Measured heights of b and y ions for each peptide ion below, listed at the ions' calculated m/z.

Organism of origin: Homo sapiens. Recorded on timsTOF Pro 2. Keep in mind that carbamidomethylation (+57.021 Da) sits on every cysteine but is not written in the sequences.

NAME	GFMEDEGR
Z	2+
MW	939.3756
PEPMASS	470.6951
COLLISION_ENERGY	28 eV
m/z	intensità	assegnazione
232.140	135	y2
336.138	26	b3
361.183	226	y3
465.180	47	b4
476.210	412	y4
605.253	999	y5
736.293	650	y6

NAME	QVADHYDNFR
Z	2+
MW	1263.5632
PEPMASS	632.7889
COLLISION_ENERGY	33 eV
m/z	intensità	assegnazione
228.134	688	b2
299.171	588	b3
322.187	133	y2
414.198	289	b4
436.230	577	y3
551.257	322	y4
714.321	999	y5
851.379	300	y6
966.406	333	y7
1037.443	455	y8
1136.512	244	y9

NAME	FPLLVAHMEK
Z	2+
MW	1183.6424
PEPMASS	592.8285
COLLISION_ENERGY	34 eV
m/z	intensità	assegnazione
245.128	265	b2
276.155	375	y2
358.213	726	b3
407.196	406	y3
471.297	304	b4
544.255	648	y4
570.365	695	b5
615.292	999	y5
641.402	351	b6
714.360	523	y6
778.461	211	b7
827.444	640	y7
940.528	398	y8
1037.581	375	y9

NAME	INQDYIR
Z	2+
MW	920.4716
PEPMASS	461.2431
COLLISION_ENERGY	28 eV
m/z	intensità	assegnazione
288.203	338	y2
451.266	999	y3
566.293	891	y4
694.352	500	y5
808.395	635	y6

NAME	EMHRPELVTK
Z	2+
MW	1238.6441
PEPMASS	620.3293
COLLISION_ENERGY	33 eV
m/z	intensità	assegnazione
248.160	689	y2
347.229	999	y3
398.149	723	b3
554.250	362	b4
780.346	190	b6
893.430	586	b7
979.568	413	y8
992.498	172	b8

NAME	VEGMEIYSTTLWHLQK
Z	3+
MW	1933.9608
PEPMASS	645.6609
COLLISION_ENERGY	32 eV
m/z	intensità	assegnazione
229.118	999	b2
275.171	296	y2
286.140	419	b3
388.255	752	y3
417.180	641	b4
463.266	789	y7^2
513.790	493	y8^2
525.314	666	y4
557.306	679	y9^2
638.838	666	y10^2
659.307	370	b6
695.380	456	y11^2
711.394	900	y5
759.901	518	y12^2
824.478	481	y6
853.932	321	y14^2
918.453	271	y15^2
925.525	321	y7
1026.573	136	y8
1113.605	542	y9
1276.668	308	y10
1518.795	284	y12

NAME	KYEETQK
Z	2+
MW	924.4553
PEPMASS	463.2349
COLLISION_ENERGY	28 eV
m/z	intensità	assegnazione
275.171	500	y2
376.219	999	y3
421.208	442	b3
505.262	461	y4
550.251	596	b4
634.304	807	y5
651.298	403	b5
779.357	615	b6
797.368	960	y6

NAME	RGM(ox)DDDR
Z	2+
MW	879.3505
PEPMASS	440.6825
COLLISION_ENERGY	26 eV
m/z	intensità	assegnazione
290.146	999	y2
405.173	258	y3
476.192	258	b4
520.200	113	y4
591.219	340	b5
706.246	278	b6
724.257	113	y6

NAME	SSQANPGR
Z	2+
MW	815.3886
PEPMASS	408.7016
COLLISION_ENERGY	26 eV
m/z	intensità	assegnazione
303.130	262	b3
329.193	999	y3
443.236	523	y4
488.210	642	b5
514.273	666	y5
642.332	642	y6

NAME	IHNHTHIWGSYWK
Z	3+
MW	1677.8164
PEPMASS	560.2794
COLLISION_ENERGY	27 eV
m/z	intensità	assegnazione
251.150	771	b2
333.192	428	y2
365.193	856	b3
370.683	899	b6^2
413.698	970	y6^2
427.225	728	b7^2
496.255	357	y3
502.252	699	b4
520.265	400	b8^2
538.769	757	y8^2
548.775	657	b9^2
583.287	999	y4
589.293	771	y9^2
592.291	642	b10^2
603.300	371	b5
640.309	342	y5
657.823	428	y10^2
673.823	785	b11^2
714.844	771	y11^2
740.359	500	b6
766.863	699	b12^2
783.373	500	y12^2
826.388	785	y6
853.443	400	b7
939.472	500	y7
1076.531	157	y8